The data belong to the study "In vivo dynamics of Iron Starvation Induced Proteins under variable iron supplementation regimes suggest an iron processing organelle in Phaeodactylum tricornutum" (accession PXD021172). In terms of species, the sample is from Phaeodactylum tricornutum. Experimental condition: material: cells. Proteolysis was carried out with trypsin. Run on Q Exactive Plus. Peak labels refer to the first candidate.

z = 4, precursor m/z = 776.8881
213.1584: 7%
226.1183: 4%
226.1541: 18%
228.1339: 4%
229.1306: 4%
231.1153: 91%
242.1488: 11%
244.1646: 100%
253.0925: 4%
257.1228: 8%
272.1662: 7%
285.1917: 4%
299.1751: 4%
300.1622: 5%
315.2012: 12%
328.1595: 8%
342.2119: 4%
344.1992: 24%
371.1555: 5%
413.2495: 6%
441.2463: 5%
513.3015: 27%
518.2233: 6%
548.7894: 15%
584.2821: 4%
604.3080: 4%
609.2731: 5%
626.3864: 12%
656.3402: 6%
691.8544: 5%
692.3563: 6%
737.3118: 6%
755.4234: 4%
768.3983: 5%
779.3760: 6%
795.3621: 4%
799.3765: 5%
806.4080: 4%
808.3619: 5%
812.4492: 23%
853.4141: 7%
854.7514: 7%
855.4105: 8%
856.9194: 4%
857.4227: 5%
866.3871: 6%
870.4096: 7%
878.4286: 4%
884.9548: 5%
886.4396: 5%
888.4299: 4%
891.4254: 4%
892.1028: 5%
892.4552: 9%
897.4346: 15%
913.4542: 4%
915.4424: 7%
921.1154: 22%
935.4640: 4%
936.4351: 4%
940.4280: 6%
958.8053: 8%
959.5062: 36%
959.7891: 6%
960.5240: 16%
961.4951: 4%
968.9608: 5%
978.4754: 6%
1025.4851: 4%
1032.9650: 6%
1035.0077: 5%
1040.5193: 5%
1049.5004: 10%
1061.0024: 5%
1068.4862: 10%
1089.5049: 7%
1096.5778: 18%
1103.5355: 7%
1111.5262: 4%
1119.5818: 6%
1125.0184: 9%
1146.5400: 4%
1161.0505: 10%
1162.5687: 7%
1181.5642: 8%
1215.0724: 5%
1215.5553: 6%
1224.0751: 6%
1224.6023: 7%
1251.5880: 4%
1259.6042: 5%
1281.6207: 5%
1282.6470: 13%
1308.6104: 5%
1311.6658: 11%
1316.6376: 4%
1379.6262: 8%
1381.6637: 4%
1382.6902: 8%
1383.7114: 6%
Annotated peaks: [(244.16, "y2 +PK"), (315.20, "y3 +A"), (513.30, "y5 +PT"), (626.39, "y6 +L"), (755.42, "y7 +E"), (812.45, "y8 +G"), (1096.58, "y10 +HF"), (548.79, "y10++"), (1311.67, "y12 +SQ"), (656.34, "y12++"), (1382.69, "y13 +A"), (691.85, "y13++"), (856.92, "y16++ +C[+57.0215]GL"), (1035.01, "y19++ +DQL"), (1103.54, "y20++ +H"), (1161.05, "y21++ +D"), (1281.62, "y24++ +GAI"), (854.75, "y24+++"), (878.43, "y25+++ +A"), (921.12, "y27+++ +AG"), (958.81, "y28+++ +I"), (231.12, "b2 +MV"), (344.20, "b3 +I"), (897.43, "b18++"), (226.15, "y2-H2O"), (604.31, "y11-NH3++"), (768.40, "y15-NH3++"), (888.43, "b18-H2O++"), (213.16, "int(VI)"), (242.15, "int(QL)"), (253.09, "int(DH)"), (257.12, "int(AGAG)"), (692.36, "y13++ iso1"), (857.42, "y16++ iso1")]
Call: MVIAGAGAIDHDQLC[+57.0215]GLASQHFGELPTAPK
Posterior probability: 0.99
Modifications: carbamidomethylation on C15
Formula: C135H214N38O42S2
Theoretical neutral mass: 3103.5219 Da
Precursor mass error: +0.4 ppm
Share of listed intensity explained: 55%
Bonds covered: 17 of 29
Order not shown by the fragments: M1-V2, A4-G5, G7-I9, D12-L14, C15-L17, S19-Q20, H21-F22, P26-T27, P29-K30